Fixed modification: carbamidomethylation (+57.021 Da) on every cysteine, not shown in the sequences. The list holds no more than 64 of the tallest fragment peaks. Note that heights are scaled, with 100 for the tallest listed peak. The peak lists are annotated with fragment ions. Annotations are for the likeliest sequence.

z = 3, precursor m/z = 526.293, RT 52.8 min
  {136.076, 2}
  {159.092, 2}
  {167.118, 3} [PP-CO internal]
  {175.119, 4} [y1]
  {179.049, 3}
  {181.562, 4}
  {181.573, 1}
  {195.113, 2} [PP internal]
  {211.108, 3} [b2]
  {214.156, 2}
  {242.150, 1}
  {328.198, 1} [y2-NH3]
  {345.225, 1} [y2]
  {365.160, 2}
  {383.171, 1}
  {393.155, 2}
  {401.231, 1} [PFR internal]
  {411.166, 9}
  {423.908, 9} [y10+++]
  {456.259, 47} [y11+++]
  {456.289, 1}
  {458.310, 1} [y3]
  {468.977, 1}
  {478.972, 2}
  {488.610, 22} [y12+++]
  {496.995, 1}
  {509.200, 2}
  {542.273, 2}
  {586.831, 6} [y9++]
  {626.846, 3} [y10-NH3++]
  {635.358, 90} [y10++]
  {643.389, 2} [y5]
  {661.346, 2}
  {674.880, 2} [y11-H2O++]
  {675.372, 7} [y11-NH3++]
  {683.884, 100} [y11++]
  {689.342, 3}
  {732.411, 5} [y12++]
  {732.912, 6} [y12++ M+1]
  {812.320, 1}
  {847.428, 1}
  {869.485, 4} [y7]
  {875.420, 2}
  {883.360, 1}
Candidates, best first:
#1 [Acetyl]-APPPFRPENAIK[Acetyl]R [almost certain]
Modifications: acetylation on the N-terminus and acetylation on K12
Share of listed intensity explained: 87%
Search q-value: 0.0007
Protein match: Eukaryotic translation initiation factor 3 subunit A (RPG1, P38249)
Position in protein: 2-14
Species: Saccharomyces cerevisiae
Observed mass: 1575.857 Da

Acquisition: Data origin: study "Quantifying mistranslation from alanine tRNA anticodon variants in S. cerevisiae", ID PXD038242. The sample under study is from Saccharomyces cerevisiae. Recorded for this sample: material: cells; medium: medium lacking leucine and uracil. Protein digestion was performed with trypsin. Acquired on Orbitrap Eclipse with HCD.